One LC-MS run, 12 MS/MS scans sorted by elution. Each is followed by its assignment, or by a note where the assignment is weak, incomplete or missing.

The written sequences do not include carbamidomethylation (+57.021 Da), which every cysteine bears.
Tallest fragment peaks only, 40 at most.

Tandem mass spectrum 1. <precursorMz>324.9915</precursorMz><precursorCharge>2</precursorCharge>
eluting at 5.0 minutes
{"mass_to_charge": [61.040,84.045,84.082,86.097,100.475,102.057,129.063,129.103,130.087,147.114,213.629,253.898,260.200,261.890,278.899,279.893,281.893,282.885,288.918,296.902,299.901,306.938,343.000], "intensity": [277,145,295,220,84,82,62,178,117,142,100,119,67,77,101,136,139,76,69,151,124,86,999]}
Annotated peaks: none
First choice: no confident match

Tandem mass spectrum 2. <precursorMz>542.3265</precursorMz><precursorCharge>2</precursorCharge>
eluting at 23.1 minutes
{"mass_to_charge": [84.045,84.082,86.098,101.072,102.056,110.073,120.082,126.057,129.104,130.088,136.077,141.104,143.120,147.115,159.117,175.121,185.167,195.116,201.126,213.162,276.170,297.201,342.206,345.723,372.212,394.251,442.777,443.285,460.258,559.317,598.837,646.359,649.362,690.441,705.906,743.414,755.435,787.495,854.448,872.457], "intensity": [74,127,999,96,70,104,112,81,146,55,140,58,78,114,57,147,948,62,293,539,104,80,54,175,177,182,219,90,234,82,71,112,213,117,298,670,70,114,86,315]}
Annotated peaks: none
First choice: unassigned

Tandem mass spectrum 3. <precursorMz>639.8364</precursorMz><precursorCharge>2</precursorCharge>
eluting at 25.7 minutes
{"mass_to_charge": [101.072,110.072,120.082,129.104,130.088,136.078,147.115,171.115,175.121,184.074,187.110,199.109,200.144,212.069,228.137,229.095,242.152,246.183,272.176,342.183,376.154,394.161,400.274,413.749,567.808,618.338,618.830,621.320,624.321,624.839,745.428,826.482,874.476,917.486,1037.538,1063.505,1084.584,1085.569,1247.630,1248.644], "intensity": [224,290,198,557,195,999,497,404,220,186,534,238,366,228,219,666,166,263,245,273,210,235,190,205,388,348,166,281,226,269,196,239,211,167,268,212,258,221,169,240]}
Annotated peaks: none
First choice: none found

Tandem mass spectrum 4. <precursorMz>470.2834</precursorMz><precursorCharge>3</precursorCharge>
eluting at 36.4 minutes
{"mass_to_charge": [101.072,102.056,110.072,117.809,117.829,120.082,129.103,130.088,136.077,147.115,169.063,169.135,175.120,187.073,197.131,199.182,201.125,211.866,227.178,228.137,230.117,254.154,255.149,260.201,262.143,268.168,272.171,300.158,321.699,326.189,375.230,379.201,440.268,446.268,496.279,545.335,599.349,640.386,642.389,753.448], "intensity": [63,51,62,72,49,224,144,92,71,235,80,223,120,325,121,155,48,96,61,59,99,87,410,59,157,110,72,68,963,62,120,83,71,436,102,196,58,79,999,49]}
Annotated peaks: none
First choice: none found

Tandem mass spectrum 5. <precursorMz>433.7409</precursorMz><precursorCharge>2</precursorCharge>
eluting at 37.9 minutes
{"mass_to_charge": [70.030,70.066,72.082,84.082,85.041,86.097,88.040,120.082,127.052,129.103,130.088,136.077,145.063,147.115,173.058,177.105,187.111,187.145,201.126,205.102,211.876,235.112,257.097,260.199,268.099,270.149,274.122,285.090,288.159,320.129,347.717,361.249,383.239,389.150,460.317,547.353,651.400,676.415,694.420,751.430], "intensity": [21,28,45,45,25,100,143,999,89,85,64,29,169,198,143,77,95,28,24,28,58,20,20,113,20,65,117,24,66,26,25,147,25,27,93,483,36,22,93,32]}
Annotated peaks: [(147.115, "y1"), (260.199, "y2"), (361.249, "y3"), (460.317, "y4"), (694.420, "y6"), (347.717, "y6 2+"), (173.058, "b2"), (129.103, "y1-H2O"), (130.088, "y1-NH3"), (676.415, "y6-H2O"), (389.150, "b4-H2O"), (88.040, "a1"), (145.063, "a2"), (201.126, "int(VT)"), (235.112, "int(SF)"), (72.082, "immonium V"), (84.082, "immonium K-NH3"), (86.097, "immonium L/I"), (120.082, "immonium F")]
First choice: DGSFVTLK (very likely) / DGFSVTLK (long shot)
The order of two neighbouring residues is in doubt.
Backbone bonds with an ion: 5 of 7
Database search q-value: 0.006
Species: Homo sapiens

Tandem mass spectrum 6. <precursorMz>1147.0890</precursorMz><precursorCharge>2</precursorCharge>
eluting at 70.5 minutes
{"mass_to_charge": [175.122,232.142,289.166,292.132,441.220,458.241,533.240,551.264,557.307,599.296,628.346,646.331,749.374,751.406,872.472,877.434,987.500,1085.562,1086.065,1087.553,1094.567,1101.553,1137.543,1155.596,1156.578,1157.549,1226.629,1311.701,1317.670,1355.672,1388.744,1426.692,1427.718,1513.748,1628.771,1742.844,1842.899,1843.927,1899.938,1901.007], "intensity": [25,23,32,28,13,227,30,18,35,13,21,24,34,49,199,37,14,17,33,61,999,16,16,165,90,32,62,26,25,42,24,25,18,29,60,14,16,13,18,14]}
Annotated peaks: none
First choice: unassigned

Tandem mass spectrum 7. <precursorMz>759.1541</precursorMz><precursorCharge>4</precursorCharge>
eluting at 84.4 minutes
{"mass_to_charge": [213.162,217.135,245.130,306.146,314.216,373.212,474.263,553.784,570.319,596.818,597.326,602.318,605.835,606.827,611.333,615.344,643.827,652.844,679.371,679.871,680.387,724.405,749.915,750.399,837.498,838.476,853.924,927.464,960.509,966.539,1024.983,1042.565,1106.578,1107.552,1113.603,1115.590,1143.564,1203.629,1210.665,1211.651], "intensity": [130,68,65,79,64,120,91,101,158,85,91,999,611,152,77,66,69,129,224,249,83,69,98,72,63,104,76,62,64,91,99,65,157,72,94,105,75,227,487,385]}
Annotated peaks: none
First choice: no confident match

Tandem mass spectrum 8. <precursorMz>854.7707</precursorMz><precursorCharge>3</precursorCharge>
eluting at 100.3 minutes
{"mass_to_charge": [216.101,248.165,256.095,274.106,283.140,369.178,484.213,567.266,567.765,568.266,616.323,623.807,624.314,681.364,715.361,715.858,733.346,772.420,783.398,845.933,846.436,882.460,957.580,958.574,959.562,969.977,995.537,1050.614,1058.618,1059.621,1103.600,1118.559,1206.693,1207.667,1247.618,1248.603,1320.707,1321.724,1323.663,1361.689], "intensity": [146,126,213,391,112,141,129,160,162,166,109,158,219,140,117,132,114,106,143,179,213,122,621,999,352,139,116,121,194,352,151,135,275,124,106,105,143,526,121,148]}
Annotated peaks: none
First choice: unassigned

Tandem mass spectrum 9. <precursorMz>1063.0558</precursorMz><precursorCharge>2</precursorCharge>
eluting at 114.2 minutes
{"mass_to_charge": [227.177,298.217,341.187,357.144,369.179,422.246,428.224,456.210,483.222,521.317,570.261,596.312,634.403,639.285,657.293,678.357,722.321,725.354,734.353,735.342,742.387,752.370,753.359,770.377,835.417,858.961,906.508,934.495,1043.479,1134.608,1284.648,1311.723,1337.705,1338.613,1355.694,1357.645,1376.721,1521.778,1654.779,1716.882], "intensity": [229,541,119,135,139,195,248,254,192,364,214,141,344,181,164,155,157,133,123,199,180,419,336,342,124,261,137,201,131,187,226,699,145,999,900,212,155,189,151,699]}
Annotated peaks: [(1338.613, "y11")]
First choice: TLFVLNVPPYCTEESLSR (toss-up) / AWEARPPRESSDVPPM[+15.9949]KR (long shot)
More than one sequence is compatible with the scan.

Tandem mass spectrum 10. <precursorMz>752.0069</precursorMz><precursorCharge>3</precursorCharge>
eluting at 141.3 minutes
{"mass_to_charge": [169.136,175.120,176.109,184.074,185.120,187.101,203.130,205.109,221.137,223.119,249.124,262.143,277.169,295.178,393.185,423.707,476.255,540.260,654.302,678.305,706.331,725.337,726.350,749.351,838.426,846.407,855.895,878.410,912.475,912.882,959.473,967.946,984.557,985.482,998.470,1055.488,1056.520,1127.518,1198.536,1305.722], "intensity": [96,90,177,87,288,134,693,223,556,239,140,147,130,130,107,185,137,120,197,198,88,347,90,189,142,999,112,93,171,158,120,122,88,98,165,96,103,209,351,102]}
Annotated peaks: none
First choice: unknown

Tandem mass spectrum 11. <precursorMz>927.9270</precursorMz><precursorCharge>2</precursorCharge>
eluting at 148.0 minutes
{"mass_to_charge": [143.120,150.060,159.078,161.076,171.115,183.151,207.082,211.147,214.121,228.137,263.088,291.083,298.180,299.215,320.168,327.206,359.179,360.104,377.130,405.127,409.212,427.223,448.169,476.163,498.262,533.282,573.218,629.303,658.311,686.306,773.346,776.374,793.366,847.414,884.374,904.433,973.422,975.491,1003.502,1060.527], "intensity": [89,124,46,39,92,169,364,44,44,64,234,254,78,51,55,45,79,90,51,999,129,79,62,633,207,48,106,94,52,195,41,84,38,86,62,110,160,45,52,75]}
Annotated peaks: none
First choice: no reliable match

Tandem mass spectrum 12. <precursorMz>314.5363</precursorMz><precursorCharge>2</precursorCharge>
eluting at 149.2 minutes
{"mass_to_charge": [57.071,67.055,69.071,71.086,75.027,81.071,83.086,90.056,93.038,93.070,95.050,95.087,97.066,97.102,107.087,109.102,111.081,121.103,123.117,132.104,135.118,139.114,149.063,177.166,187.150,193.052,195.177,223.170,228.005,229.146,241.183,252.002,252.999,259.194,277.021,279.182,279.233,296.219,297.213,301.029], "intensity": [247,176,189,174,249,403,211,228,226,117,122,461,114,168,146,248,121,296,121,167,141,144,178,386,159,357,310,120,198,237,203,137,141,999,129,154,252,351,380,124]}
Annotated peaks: none
First choice: unknown

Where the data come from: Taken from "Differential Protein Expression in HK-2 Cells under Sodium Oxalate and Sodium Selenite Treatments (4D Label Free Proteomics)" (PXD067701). In terms of species, the sample is from Homo sapiens. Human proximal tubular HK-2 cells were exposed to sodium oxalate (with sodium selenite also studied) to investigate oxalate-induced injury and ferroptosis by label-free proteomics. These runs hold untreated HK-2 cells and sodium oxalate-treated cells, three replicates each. Experimental condition: strain: HK-2; material: cells; treatment: sodium oxalate. Enzyme used for proteolysis: trypsin. The measurements used Q Exactive as the mass spectrometer and HCD for fragmentation.